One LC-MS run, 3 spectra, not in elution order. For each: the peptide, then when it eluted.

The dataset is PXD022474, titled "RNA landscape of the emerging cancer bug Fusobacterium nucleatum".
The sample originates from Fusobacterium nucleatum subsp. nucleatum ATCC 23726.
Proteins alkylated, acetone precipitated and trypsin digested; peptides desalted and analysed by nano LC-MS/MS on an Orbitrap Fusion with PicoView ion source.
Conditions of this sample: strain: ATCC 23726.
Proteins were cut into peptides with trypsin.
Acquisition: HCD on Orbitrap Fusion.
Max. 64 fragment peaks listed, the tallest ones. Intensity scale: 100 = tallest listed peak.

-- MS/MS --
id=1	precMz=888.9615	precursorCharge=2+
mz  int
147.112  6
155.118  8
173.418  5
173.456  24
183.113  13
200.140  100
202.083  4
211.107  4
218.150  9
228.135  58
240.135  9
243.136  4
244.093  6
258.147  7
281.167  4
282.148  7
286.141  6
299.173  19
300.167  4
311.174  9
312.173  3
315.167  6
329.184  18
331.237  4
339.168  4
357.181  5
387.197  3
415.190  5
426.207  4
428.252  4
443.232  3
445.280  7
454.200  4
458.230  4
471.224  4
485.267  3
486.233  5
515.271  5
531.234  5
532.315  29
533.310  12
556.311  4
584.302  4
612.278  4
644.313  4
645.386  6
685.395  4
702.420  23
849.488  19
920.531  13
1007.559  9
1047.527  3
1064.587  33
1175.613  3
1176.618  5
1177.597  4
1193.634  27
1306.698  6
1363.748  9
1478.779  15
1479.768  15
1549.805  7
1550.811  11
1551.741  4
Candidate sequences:
1. NIAN[+0.9840]GIEGSAFGISNLAK, probability 99%
Ion assignments:
m/z 200.140: a2
m/z 228.135: b2
m/z 1064.587: y11
m/z 532.315: y5
m/z 1193.634: y12
m/z 702.420: y7
m/z 299.173: b3
m/z 849.488: y8
m/z 1478.779: y15
m/z 920.531: y9
m/z 1550.811: y16 iso1
m/z 240.135: int. GIS-H2O
m/z 1363.748: y14
m/z 218.150: y2
m/z 1007.559: y10
m/z 258.147: int. GIS
m/z 445.280: y4
m/z 282.148: b3-NH3
m/z 1549.805: y16
m/z 286.141: int. N[+0.9840]GI
m/z 645.386: y6
m/z 244.093: int. AN[+0.9840]G
m/z 1306.698: y13
m/z 315.167: int. ISN
m/z 147.112: y1
m/z 357.181: int. IAN[+0.9840]G
m/z 1176.618: y12-NH3
m/z 556.311: a6
m/z 211.107: b2-NH3
m/z 202.083: int. SN
m/z 584.302: b6
m/z 685.395: y7-NH3
m/z 331.237: y3
m/z 454.200: b5-NH3
m/z 243.136: int. IE
m/z 471.224: b5
m/z 281.167: b3-H2O
m/z 428.252: y4-NH3
m/z 1175.613: y12-H2O
m/z 443.232: a5
m/z 1047.527: y11-NH3
Retention time: 31.8 min

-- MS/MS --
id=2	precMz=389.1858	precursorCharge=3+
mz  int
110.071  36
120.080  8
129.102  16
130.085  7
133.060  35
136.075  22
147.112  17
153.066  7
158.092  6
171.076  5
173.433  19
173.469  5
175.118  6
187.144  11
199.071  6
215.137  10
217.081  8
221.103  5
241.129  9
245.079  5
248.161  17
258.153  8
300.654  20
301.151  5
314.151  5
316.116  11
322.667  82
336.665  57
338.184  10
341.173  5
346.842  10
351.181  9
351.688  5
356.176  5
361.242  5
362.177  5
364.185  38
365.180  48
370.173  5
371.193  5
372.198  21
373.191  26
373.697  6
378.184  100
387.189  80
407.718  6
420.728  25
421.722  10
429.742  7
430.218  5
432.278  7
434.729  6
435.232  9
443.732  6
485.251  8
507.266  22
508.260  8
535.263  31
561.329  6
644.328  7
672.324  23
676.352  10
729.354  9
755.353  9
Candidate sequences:
1. TRNYHTLM[+15.9949]N, probability 99%
Ion assignments:
m/z 378.184: b6-H2O^2
m/z 387.189: b6^2
m/z 336.665: b5^2
m/z 110.071: imm H
m/z 133.060: y1
m/z 535.263: b4
m/z 672.324: b5
m/z 136.075: imm Y
m/z 507.266: a4
m/z 372.198: b3
m/z 755.353: b6-H2O
m/z 241.129: b2-NH3
m/z 258.153: b2
m/z 644.328: a5
m/z 443.732: b7^2
m/z 434.729: b7-H2O^2
m/z 362.177: int. TLM[+15.9949]
Retention time: 16.7 min

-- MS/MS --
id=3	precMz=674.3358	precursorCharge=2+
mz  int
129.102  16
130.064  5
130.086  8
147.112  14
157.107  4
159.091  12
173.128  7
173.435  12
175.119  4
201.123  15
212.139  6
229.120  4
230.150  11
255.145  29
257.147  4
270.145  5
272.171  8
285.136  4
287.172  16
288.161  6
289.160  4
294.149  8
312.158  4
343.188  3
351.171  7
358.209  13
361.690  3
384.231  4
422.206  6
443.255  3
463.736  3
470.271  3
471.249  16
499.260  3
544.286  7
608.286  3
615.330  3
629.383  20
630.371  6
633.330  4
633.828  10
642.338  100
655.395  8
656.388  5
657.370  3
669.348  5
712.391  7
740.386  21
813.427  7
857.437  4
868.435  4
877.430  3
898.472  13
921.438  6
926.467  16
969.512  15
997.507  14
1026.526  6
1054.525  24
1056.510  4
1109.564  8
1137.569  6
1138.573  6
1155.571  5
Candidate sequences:
1. RWQPTAWAGM[+15.9949]K, probability 99%
Ion assignments:
m/z 642.338: parent-CH4SO^2
m/z 1054.525: b9
m/z 740.386: b6
m/z 926.467: b7
m/z 287.172: y3-CH4SO
m/z 129.102: y1-H2O
m/z 471.249: b3
m/z 969.512: a8
m/z 997.507: b8
m/z 147.112: y1
m/z 898.472: a7
m/z 358.209: y4-CH4SO
m/z 159.091: imm W
m/z 230.150: y2-CH4SO
m/z 294.149: y2
m/z 130.086: y1-NH3
m/z 351.171: y3
m/z 813.427: y8-CH4SO
m/z 544.286: y5-CH4SO
m/z 712.391: a6
m/z 422.206: y4
m/z 1138.573: b10-CH4SO iso1
m/z 1137.569: b10-CH4SO
m/z 1026.526: a9
m/z 669.348: b5
m/z 270.145: int. PTA
m/z 608.286: y5
m/z 443.255: a3
m/z 463.736: b7^2
m/z 499.260: b8^2
m/z 615.330: y6-CH4SO
m/z 877.430: y8
m/z 343.188: b2
m/z 361.690: b6-H2O^2
Retention time: 24.3 min